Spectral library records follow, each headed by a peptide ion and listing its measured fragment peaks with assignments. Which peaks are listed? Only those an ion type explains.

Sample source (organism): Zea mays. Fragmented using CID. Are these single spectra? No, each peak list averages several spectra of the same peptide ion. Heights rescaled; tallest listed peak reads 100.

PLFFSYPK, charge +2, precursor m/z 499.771
211.137,12 b2; 358.204,9 b3; 382.169,30 internal-FFS; 407.215,8 y3
408.224,14 internal-LFF; 494.250,41 y4; 592.299,17 b5; 623.323,9 y5-H2O
641.317,37 y5; 788.388,100 y6; 901.473,93 y7
Confidence in the match: 98%

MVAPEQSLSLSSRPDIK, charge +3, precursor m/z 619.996
231.112,17 b2; 426.188,10 internal-APEQ; 472.270,12 y4; 519.606,26 y14³⁺
601.835,16 y11²⁺; 665.857,20 y12²⁺; 685.328,12 b13-NH3²⁺; 730.380,14 y13²⁺
730.878,17 y13²⁺+i; 778.905,100 y14²⁺; 802.428,38 y7; 814.429,61 y15²⁺
1002.541,20 y9
Confidence in the match: 99%

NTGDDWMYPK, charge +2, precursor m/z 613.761
244.162,35 y2; 371.113,8 b4-NH3; 407.222,44 y3; 474.154,8 internal-GDDW
538.261,26 y4; 604.747,29 precursor-H2O²⁺; 672.215,13 b6-NH3; 689.243,9 b6
724.339,32 y5; 802.268,9 b7-H2O; 803.260,12 b7-NH3; 839.364,27 y6
954.387,34 y7; 966.321,11 b8-NH3; 1011.409,100 y8; 1112.459,14 y9
Confidence in the match: 99%

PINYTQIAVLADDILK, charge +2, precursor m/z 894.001
183.146,22 a2; 211.142,31 b2; 325.182,27 b3; 373.270,13 y3
460.243,35 a4; 488.245,62 b4; 561.294,13 a5; 589.290,29 b5
603.323,21 y5; 674.363,50 y6; 689.356,13 a6; 699.343,21 b6-H2O
717.346,74 b6; 787.444,51 y7; 788.917,25 y14²⁺; 830.432,60 b7
836.465,16 y15-H2O²⁺; 885.471,46 precursor-NH3²⁺; 886.512,61 y8; 901.466,27 b8
902.464,28 b8+i; 957.549,100 y9; 1000.533,30 b9; 1001.538,38 b9+i
1070.633,45 y10; 1198.688,23 y11; 1299.732,15 y12
Confidence in the match: 99%

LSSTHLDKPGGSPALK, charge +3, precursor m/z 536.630
363.705,21 y8²⁺; 469.916,25 y14³⁺; 498.257,12 a5; 498.926,42 y15³⁺
526.261,18 b5; 530.614,12 precursor-H2O³⁺; 572.331,8 y6; 601.313,7 y12-H2O²⁺
610.334,48 y12²⁺; 629.352,39 y7; 660.854,11 y13²⁺; 661.355,18 y13²⁺+i
666.337,13 b14-NH3²⁺; 674.832,45 b14²⁺; 704.372,69 y14²⁺; 726.400,75 y8
738.875,7 y15-H2O²⁺; 747.888,100 y15²⁺; 754.365,13 b7; 854.493,12 y9
882.459,26 b8; 969.526,19 y10; 1082.611,10 y11
Confidence in the match: 99%

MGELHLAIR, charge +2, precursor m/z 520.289
288.200,8 y2; 305.189,10 y5²⁺; 318.110,20 b3; 359.235,32 y3
431.190,10 b4; 454.765,18 y8²⁺; 472.316,80 y4; 540.250,20 a5
568.250,22 b5; 609.375,100 y5; 681.329,11 b6; 722.456,40 y6
752.370,9 b7; 851.501,25 y7; 890.510,6 y8-H2O; 908.515,61 y8
Confidence in the match: 99%